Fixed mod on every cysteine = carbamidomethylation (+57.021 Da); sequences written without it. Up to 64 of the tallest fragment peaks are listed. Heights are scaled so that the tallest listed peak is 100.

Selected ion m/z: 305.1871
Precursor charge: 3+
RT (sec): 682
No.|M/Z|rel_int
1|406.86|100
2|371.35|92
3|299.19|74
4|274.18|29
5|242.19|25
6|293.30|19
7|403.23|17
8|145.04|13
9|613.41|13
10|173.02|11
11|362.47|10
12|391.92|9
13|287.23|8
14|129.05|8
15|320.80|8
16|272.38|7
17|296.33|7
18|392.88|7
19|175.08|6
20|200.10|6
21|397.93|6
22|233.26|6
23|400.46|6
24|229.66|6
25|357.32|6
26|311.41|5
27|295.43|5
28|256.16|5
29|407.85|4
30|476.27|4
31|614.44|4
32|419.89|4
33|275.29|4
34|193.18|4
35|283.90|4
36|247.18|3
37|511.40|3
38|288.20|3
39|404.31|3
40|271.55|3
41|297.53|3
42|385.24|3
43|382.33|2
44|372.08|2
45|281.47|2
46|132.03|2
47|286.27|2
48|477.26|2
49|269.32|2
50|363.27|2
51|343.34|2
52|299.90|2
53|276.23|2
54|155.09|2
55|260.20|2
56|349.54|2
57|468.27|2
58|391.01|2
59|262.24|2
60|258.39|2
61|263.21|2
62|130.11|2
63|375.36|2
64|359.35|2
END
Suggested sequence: TAKPLEVR 0.99
PTMs: none
Molecular formula: C40H72N12O12
Monoisotopic mass: 912.5393 Da
Precursor mass error: +0.2 ppm
Backbone bonds with an ion: 6 of 7
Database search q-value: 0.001
Organism: Bacillus subtilis
Precursor neutral mass: 912.539 Da
Specificity: one end was not made by the enzyme
Order not shown by the fragments: P4-L5
Fragment ions: 145.04 = a2 | 155.09 = b2-H2O | 173.02 = b2 | 175.08 = y1 | 274.18 = y2 | 299.19 = precursor-H2O+++ | 371.35 = y6++ | 385.24 = y3-H2O | 403.23 = y3 | 404.31 = y3 M+1 | 406.86 = y7++ | 511.40 = b5 | 613.41 = y5 | 614.44 = y5 M+1

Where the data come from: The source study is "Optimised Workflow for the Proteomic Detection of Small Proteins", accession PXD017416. Organism: Bacillus subtilis subsp. subtilis str. 168. Recorded for this sample: strain: 168 trp+; material: cells (intracellular proteins); extract: Arg-C digest; method: LTQ Orbitrap Elite, CID. Fragment ions were generated by CID. MS2 resolution: low (0.5 m/z tolerance).